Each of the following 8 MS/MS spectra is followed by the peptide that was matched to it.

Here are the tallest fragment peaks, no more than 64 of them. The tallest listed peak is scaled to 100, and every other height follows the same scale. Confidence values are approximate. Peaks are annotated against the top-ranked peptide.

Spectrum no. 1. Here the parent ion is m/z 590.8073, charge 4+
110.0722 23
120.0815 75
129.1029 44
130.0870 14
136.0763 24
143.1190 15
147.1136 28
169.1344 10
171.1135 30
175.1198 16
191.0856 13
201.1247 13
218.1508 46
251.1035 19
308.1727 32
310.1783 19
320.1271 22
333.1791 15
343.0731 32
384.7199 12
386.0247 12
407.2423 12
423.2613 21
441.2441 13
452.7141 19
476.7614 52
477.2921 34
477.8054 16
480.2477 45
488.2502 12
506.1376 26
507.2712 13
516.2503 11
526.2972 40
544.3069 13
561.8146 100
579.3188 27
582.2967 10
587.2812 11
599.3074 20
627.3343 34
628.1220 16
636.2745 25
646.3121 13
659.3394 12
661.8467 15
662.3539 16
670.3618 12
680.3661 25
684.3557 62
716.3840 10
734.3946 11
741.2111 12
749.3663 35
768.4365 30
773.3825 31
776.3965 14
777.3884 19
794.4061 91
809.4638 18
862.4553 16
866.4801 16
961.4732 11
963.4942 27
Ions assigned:
Imm-F	120.08
y(1)-H2O	129.10
y(1)-NH3	130.09
y(1)	147.11
y(2)-NH3	201.12
y(2)	218.15
y(3)	333.18
y(4)	480.25
y(9)-NH3++	488.25
y(5)	579.32
y(12)-NH3++	646.31
y(6)-H2O	662.35
y(6)	680.37
y(7)-H2O	776.40
y(7)-NH3	777.39
y(7)	794.41
Sequences that fit:
#1 [Acetyl]-LIGDAAKNQVAMNPTNTVFDAK - probable
Modifications: acetylation on the N-terminus
Bond coverage: 7 of 21
Source protein: Heat shock cognate 71 kDa protein (HSPA8, P11142)

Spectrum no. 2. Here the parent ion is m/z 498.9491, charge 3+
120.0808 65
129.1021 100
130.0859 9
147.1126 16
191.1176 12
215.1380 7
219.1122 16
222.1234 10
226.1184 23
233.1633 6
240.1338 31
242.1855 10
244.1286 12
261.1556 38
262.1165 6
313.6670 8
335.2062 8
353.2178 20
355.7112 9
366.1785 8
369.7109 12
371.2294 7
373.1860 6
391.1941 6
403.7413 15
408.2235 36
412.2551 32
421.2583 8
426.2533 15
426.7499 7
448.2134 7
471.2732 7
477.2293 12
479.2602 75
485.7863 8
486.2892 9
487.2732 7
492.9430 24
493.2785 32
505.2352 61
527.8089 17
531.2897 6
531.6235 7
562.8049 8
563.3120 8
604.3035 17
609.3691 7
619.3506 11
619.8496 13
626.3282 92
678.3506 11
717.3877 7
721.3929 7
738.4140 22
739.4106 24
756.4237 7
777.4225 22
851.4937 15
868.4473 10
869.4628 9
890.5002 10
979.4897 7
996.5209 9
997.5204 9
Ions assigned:
Imm-F	120.08
y(1)-H2O	129.10
y(1)-NH3	130.09
y(1)	147.11
int. FA-CO	191.12
int. FA	219.11
y(4)++	240.13
int. KL	242.19
y(2)-NH3	244.13
y(2)	261.16
int. FN	262.12
y(5)++	313.67
b(3)-H2O	353.22
int. FAF	366.18
b(6)-H2O++	369.71
b(3)	371.23
y(3)-NH3	391.19
y(3)	408.22
b(7)-H2O++	426.25
y(4)	479.26
precursor-H2O+++	492.94
precursor-H2O+++ isotope	493.28
y(9)++	562.80
y(9)++ isotope	563.31
b(5)-H2O	609.37
y(10)++	619.35
y(10)++ isotope	619.85
y(5)	626.33
b(6)-H2O	738.41
y(6)	739.41
b(6)	756.42
b(7)-H2O	851.49
y(7)	868.45
y(8)-NH3	979.49
y(8)	996.52
y(8) isotope	997.52
Sequences that fit:
#1 EKLKQELFAFNK - secure
Modifications: none
Bond coverage: 10 of 11
Source protein: Lethal(2) giant larvae protein homolog 1 (LLGL1, Q15334)

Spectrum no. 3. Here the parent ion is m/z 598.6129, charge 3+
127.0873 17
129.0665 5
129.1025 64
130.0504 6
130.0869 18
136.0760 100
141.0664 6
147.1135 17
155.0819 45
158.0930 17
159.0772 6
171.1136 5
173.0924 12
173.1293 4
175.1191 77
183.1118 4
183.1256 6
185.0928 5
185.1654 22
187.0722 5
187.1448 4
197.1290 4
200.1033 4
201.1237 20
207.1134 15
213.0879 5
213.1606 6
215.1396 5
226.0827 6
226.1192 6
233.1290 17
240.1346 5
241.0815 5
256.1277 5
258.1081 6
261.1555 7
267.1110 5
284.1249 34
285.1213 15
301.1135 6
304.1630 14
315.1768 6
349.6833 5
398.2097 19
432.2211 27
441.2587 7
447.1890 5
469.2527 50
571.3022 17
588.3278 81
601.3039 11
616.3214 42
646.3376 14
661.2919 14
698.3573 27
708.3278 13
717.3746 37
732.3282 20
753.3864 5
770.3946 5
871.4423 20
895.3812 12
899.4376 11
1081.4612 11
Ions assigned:
a(1)	129.10
Imm-Y	136.08
y(1)-NH3	158.09
y(1)	175.12
int. ASP	256.13
int. PGE	284.12
int. AND	301.11
y(2)	304.16
y(3)	432.22
int. PGEY	447.19
y(5)	661.29
y(6)	732.33
b(8)	770.39
y(7)	895.38
b(9)	899.44
y(9)	1081.46
Sequences that fit:
#1 [Carbamyl]-LASPGFPGEYANDQER - probable
Modifications: carbamylation on the N-terminus
Bond coverage: 8 of 15
Source protein: Mannan-binding lectin serine protease 2 (MASP2, O00187)

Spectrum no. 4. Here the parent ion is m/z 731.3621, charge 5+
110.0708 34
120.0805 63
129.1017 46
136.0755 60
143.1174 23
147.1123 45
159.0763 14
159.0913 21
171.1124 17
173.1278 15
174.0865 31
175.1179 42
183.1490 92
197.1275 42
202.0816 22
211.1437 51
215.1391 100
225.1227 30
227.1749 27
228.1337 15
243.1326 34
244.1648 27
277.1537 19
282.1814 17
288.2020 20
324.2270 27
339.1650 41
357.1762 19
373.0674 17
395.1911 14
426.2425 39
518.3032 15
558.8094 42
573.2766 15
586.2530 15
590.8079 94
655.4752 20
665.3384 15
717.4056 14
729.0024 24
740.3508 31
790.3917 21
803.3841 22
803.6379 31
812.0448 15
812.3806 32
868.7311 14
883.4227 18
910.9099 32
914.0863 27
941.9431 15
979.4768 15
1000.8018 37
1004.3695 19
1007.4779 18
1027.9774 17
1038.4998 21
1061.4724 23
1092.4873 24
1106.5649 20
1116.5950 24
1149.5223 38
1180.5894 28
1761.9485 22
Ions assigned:
Imm-H	110.07
Imm-F	120.08
y(1)	175.12
a(2)	215.14
b(2)-H2O	225.12
b(2)	243.13
int. PIL	324.23
b(3)-H2O	339.17
b(3)	357.18
y(4)	426.24
y(11)-CH4SO++	558.81
y(5)	573.28
y(11)++	590.81
y(15)++	790.39
y(23)+++	812.04
y(23)+++ isotope	812.38
y(17)++	883.42
y(20)++	1027.98
y(21)++	1092.49
y(11)	1180.59
Sequences that fit:
#1 ELNSPILFAFSHLESSDGEAGRDPPAKDVM[Oxidation]PGPR - probable
Modifications: oxidation on M30
Bond coverage: 11 of 33
Source protein: Adhesion G protein-coupled receptor E5 (ADGRE5, P48960)

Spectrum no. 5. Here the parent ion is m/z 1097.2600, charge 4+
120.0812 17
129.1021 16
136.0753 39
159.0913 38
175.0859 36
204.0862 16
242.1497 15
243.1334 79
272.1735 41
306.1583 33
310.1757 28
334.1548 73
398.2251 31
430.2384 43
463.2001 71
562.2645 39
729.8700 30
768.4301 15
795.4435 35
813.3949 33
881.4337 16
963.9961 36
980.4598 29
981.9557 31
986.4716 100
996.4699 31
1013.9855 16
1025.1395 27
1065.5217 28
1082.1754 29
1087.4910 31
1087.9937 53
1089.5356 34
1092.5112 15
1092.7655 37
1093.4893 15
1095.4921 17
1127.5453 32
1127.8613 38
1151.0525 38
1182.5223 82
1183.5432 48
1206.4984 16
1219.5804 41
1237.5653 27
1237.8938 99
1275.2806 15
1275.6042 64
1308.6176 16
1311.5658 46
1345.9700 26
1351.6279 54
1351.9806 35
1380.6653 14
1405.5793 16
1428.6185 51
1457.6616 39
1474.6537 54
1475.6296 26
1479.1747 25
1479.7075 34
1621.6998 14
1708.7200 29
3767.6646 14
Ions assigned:
Imm-F	120.08
y(1)-H2O	129.10
Imm-Y	136.08
Imm-W	159.09
a(2)	306.16
b(2)	334.15
b(3)	463.20
b(4)	562.26
y(22)+++	813.39
y(17)++	964.00
y(27)+++	986.47
precursor-H2O++++	1092.51
precursor-NH3++++	1092.77
b(29)+++	1095.49
y(21)++	1151.05
b(10)-H2O	1182.52
y(22)++	1219.58
y(34)+++	1237.57
y(34)+++ isotope	1237.89
b(33)+++	1275.28
b(33)+++ isotope	1275.60
y(24)++	1351.63
b(12)	1428.62
y(27)++	1479.17
Sequences that fit:
#1 FWEVISDEHGIDPTGTYHGDSDLQLDRISVYYNEATGGK via the M+1 peak - probable
Modifications: none
Bond coverage: 11 of 38
Source protein: Tubulin beta chain (TUBB, P07437)

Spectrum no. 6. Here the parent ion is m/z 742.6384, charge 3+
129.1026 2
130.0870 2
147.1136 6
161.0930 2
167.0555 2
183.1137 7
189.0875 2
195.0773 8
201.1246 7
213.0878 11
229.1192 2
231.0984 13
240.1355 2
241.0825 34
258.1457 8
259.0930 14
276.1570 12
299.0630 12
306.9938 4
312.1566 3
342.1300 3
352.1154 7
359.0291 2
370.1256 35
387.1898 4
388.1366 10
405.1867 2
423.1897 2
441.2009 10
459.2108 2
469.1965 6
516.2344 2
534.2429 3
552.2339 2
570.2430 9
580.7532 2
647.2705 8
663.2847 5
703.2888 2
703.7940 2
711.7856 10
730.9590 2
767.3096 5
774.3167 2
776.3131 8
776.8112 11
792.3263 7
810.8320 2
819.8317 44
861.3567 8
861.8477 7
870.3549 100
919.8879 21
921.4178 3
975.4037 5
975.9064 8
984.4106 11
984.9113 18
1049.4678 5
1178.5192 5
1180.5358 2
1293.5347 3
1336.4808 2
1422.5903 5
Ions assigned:
y(1)-H2O	129.10
y(1)-NH3	130.09
y(1)	147.11
int. TS-CO	161.09
int. VT-H2O	183.11
int. TS	189.09
int. VT	201.12
int. EV	229.12
a(2)	231.10
b(2)-H2O	241.08
y(2)-H2O	258.15
b(2)	259.09
y(2)	276.16
b(3)-H2O	370.13
y(3)-H2O	387.19
b(3)	388.14
int. EEVT	459.21
b(4)-H2O	469.20
y(4)-H2O	516.23
y(4)	534.24
b(5)-H2O	570.24
y(9)-H2O++	580.75
y(10)++	647.27
y(5)	663.28
y(11)++	711.79
y(12)-H2O++	767.31
y(6)-H2O	774.32
y(12)++	776.31
y(12)++ isotope	776.81
y(6)	792.33
y(13)-H2O++	810.83
y(13)++	819.83
y(14)-H2O++	861.36
y(14)-NH3++	861.85
y(14)++	870.35
y(15)++	919.89
y(16)-H2O++	975.40
y(16)-NH3++	975.91
y(16)++	984.41
y(16)++ isotope	984.91
y(8)	1049.47
y(9)	1178.52
y(10)	1293.53
y(11)	1422.59
Sequences that fit:
#1 EEEVTSEEDEEKEEEEEK - secure
Modifications: none
Bond coverage: 14 of 17
Source protein: DNA-directed RNA polymerase III subunit RPC7-like (POLR3GL, Q9BT43)

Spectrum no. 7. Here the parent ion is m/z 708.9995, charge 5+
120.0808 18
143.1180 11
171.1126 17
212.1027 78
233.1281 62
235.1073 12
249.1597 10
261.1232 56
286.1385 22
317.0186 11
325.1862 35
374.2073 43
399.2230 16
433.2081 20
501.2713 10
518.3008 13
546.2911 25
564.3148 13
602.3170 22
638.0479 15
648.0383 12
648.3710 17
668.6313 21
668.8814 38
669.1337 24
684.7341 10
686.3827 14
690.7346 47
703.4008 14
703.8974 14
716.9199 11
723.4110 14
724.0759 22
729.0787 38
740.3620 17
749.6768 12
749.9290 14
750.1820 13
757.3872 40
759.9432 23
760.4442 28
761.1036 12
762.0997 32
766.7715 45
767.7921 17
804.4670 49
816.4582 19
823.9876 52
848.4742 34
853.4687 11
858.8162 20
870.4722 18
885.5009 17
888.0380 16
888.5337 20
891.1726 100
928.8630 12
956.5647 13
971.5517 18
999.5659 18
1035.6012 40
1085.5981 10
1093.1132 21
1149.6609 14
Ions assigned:
Imm-F	120.08
a(2)	143.12
b(2)	171.11
int. PN	212.10
int. PY-CO	233.13
int. PY	261.12
int. GLD	286.14
int. PNL	325.19
int. LPY	374.21
b(4)	399.22
int. GLDF	433.21
a(5)	518.30
b(5)	546.29
int. PYLID	602.32
y(16)+++	638.05
y(30)^5	686.38
y(18)+++	690.73
y(12)++	716.92
y(19)+++	729.08
b(7)-NH3	740.36
b(7)	757.39
y(20)+++	766.77
y(21)+++	804.47
y(14)++	823.99
y(22)+++	858.82
b(8)	870.47
y(15)++	888.04
y(15)++ isotope	888.53
y(23)+++	891.17
y(24)+++	928.86
y(16)++	956.56
y(18)++	1035.60
y(19)++	1093.11
y(20)++	1149.66
Sequences that fit:
#1 LGLDFPNLPYLIDGTHKITQSNAILRYIARK - probable
Modifications: none
Bond coverage: 15 of 30
Source protein: Glutathione S-transferase Mu 2 (GSTM2, P28161)

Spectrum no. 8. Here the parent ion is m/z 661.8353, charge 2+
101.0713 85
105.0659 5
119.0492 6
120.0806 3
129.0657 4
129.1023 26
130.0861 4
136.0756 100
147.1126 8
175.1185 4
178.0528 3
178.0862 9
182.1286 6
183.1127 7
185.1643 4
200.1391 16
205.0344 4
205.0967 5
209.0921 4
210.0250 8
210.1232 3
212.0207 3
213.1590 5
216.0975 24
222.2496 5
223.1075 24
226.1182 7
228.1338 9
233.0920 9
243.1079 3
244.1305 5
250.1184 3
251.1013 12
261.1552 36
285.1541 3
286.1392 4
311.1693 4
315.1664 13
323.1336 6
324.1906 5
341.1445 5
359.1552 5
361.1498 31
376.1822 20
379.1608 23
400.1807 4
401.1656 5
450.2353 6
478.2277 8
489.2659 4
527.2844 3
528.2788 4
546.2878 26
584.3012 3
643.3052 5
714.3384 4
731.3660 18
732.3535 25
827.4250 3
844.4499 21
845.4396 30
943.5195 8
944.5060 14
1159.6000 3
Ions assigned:
Imm-Q	101.07
y(1)-H2O	129.10
y(1)-NH3	130.09
Imm-Y	136.08
y(1)	147.11
int. VL-CO	185.16
int. QV-CO	200.14
int. VL	213.16
int. SQ	216.10
a(2)	223.11
int. QV	228.13
b(2)-H2O	233.09
y(2)-NH3	244.13
b(2)	251.10
y(2)	261.16
int. N[Deamidated]GL	286.14
int. SQV	315.17
y(3)-NH3	359.16
b(3)-H2O	361.15
y(3)	376.18
b(3)	379.16
int. GLDN	400.18
int. N[Deamidated]GLD	401.17
a(4)	450.24
b(4)	478.23
y(4)	489.27
y(5)-H2O	528.28
y(5)	546.29
y(6)-H2O	643.31
y(7)-H2O	714.34
y(7)	732.35
y(8)-H2O	827.43
y(8)	845.44
y(9)	944.51
y(11)	1159.60
Sequences that fit:
#1 YSQVLAN[Deamidated]GLDNK - secure
Modifications: deamidation on N7
Bond coverage: 10 of 11
Source protein: Small ribosomal subunit protein uS13 (RPS18, P62269)

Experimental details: Derived from Homo sapiens. The protease used was trypsin. Fragmented using HCD.